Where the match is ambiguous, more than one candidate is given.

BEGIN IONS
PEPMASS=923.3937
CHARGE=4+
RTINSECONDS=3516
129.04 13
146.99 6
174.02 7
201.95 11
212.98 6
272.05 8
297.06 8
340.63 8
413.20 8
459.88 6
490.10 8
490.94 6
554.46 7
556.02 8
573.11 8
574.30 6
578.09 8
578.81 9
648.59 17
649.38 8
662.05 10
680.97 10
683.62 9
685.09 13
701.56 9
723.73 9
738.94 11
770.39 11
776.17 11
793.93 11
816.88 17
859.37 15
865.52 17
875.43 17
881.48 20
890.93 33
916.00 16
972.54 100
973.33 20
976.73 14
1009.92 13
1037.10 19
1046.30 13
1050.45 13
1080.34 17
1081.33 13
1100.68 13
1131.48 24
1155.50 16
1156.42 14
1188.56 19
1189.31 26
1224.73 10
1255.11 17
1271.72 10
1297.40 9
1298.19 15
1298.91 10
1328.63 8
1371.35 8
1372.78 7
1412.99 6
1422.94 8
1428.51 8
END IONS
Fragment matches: 174.02 [b1]; 413.20 [y3]; 490.10 [b4]; 573.11 [b5-H2O]; 865.52 [b15-H2O 2+ or y22 3+]; 972.54 [y16 2+]; 1037.10 [y17 2+]; 1080.34 [b9-NH3 or y18 2+]; 1131.48 [y19 2+]; 1188.56 [y20 2+]; 1271.72 [y10-H2O]; 1297.40 [b11-H2O or y22 2+]; 1371.35 [y23 2+]
Peptide matches: {"[+42.0106]-MDNSTEETFSMDTSEPLEEGEQTHEQRPHTR": "fairly confident"}
Mods: acetylation on the N-terminus
Formula: C149H228N44O62S2
Intensity explained: 30%
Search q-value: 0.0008
Protein match: BRISC and BRCA1-A complex member 1 (babam1, Q6DJG6)
Protein's organism: Xenopus laevis
Measured neutral mass: 3689.546 Da

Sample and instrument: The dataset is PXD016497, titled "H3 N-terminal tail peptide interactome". The biological material was derived from Xenopus laevis. The sample: material: egg extract; extract: biotinylated H3.3 N-terminal tail peptide pull-down, streptavidin beads. The proteins had been digested by trypsin. MS/MS on Orbitrap Fusion, fragmentation by HCD. Fragment m/z values are accurate only to about 0.5.